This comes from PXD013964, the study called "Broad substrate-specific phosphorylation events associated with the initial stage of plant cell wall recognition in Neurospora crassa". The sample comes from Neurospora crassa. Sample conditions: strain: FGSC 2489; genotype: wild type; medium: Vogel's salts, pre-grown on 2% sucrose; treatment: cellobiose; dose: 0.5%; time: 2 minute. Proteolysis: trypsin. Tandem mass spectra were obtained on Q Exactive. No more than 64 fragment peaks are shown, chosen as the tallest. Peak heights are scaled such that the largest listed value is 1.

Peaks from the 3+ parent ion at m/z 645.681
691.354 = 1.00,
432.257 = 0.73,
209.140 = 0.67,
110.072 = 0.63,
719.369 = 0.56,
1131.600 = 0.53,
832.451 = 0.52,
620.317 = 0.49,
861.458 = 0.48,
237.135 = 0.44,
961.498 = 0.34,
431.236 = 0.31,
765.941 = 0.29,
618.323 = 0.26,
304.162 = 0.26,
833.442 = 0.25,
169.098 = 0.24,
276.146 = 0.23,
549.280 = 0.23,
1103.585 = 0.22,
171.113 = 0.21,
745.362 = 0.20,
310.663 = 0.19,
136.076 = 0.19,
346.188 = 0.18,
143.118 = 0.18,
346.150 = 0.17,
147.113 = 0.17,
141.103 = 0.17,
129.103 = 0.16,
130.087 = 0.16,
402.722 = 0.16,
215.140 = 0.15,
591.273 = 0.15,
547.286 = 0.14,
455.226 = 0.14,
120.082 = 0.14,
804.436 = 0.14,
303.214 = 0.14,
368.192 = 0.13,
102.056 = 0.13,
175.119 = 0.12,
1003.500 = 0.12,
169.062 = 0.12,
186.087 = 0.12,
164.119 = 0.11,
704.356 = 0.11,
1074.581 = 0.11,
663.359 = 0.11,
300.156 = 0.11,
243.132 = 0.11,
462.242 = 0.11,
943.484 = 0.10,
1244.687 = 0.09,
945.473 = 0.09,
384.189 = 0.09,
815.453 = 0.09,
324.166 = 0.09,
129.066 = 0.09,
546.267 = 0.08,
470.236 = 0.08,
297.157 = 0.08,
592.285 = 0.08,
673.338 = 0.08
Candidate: HVSPAGAAIGLELTADERK
ID confidence: secure, 99%
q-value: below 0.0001
From protein: Bifunctional purine biosynthesis protein (ad-5, Q7SDI1)
Taxon: Neurospora crassa
Measured neutral mass: 1934.021 Da
Peak labels:
691.354 = 1.00 b8,
432.257 = 0.73 y3,
209.140 = 0.67 a2,
110.072 = 0.63 imm(H),
719.369 = 0.56 y6,
1131.600 = 0.53 y10,
832.451 = 0.52 y7,
620.317 = 0.49 b7,
861.458 = 0.48 b10,
237.135 = 0.44 b2,
961.498 = 0.34 y8,
431.236 = 0.31 b10++,
765.941 = 0.29 unassigned,
618.323 = 0.26 y5,
304.162 = 0.26 unassigned,
833.442 = 0.25 unassigned,
169.098 = 0.24 internal-PA,
276.146 = 0.23 unassigned,
549.280 = 0.23 b6,
1103.585 = 0.22 b12,
171.113 = 0.21 internal-IG,
745.362 = 0.20 unassigned,
310.663 = 0.19 b7++,
136.076 = 0.19 unassigned,
346.188 = 0.18 unassigned,
143.118 = 0.18 internal-IG-CO,
346.150 = 0.17 unassigned,
147.113 = 0.17 y1,
141.103 = 0.17 internal-PA-CO,
129.103 = 0.16 y1-H2O,
130.087 = 0.16 y1-NH3,
402.722 = 0.16 b9++,
215.140 = 0.15 internal-LT,
591.273 = 0.15 unassigned,
547.286 = 0.14 y4,
455.226 = 0.14 unassigned,
120.082 = 0.14 unassigned,
804.436 = 0.14 b9,
303.214 = 0.14 y2,
368.192 = 0.13 internal-PAGAA,
102.056 = 0.13 imm(E),
175.119 = 0.12 unassigned,
1003.500 = 0.12 unassigned,
169.062 = 0.12 unassigned,
186.087 = 0.12 unassigned,
164.119 = 0.11 unassigned,
704.356 = 0.11 unassigned,
1074.581 = 0.11 y9,
663.359 = 0.11 a8,
300.156 = 0.11 internal-GLE,
243.132 = 0.11 internal-LE,
462.242 = 0.11 unassigned,
943.484 = 0.10 y8-H2O,
1244.687 = 0.09 y11,
945.473 = 0.09 unassigned,
384.189 = 0.09 unassigned,
815.453 = 0.09 unassigned,
324.166 = 0.09 b3,
129.066 = 0.09 internal-AG,
546.267 = 0.08 unassigned,
470.236 = 0.08 unassigned,
297.157 = 0.08 internal-PAGA,
592.285 = 0.08 unassigned,
673.338 = 0.08 b8-H2O